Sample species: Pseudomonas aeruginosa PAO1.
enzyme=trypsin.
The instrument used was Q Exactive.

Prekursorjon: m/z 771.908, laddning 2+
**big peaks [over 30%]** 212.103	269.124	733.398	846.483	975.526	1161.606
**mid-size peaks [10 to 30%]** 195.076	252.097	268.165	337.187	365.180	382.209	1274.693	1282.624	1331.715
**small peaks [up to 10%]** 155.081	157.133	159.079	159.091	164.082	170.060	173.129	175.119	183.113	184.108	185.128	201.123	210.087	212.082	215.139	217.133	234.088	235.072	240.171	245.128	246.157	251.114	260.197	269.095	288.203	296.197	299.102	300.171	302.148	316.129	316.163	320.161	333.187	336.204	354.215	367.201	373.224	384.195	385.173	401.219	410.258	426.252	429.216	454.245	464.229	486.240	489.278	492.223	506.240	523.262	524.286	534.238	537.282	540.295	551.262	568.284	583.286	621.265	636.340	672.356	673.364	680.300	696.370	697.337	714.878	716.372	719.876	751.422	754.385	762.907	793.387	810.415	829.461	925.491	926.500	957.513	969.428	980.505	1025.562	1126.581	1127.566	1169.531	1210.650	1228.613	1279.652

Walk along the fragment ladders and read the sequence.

With m/z 771.908 and charge 2+, the precursor has a neutral mass of 1541.801 Da.

From the C-terminus, the y series, with water plus one proton (19.018) as its origin:
y1 175.119: +156.101 = R
y2 246.157: +71.038 = A
y3 333.187: +87.030 = S
y? 489.278: +156.091 = possibly R, or G + V
y? 636.340: +147.062 = F
y? 733.398: +97.058 = P
y? 846.483: +113.085 = L/I
y? 975.526: +129.043 = E
y? 1161.606: +186.080 = W
y? 1274.693: +113.087 = L/I
y? 1331.715: +57.022 = G
Subtracting the last y ion from MH+: 211.09 = possibly N + P

The b series is read from the N-terminus and starts from a proton (1.007):
b2 212.103: +211.096 = possibly N + P
b3 269.124: +57.021 = G
b4 382.209: +113.085 = L/I
b5 568.284: +186.075 = W
b6 697.337: +129.053 = E
b7 810.415: +113.078 = L/I

Sequence with mass gaps: <211.096>GLWELPF<156.091>SAR. Each L may be isoleucine.

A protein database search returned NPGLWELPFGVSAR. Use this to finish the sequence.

211.096 = NP (calculated 211.096)
156.091 = GV (calculated 156.090)
Total: 1541.799 Da calculated, 1541.801 Da from the precursor.

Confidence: high
What each peak is: {"y1": 175.119, "y2": 246.157, "y3": 333.187, "y5": 489.278, "y6": 636.340, "y7": 733.398, "y7++": 367.201, "y8": 846.483, "y9": 975.526, "y10": 1161.606, "y11": 1274.693, "y12": 1331.715, "y13++": 714.878, "b2": 212.103, "b3": 269.124, "b4": 382.209, "b5": 568.284, "b6": 697.337, "b7": 810.415, "y3-NH3": 316.163, "y7-NH3": 716.372, "y8-NH3": 829.461, "y9-H2O": 957.513, "b2-NH3": 195.076, "b3-H2O": 251.114, "b3-NH3": 252.097, "b4-NH3": 365.180, "b5-NH3": 551.262, "b6-NH3": 680.300, "b7-NH3": 793.387, "b12-H2O": 1279.652, "a2": 184.108, "a4": 354.215, "a5": 540.295, "parent-H2O++": 762.907, "internal PG": 155.081, "internal PF-CO": 217.133, "internal PF": 245.128, "internal PGL": 268.165, "internal LW": 300.171, "internal PFG": 302.148, "internal WE": 316.129, "internal PFGV": 401.219, "internal LWE": 429.216, "internal PGLW": 454.245, "internal PGLWE": 583.286, "internal PGLWEL": 696.370, "Imm-W": 159.091}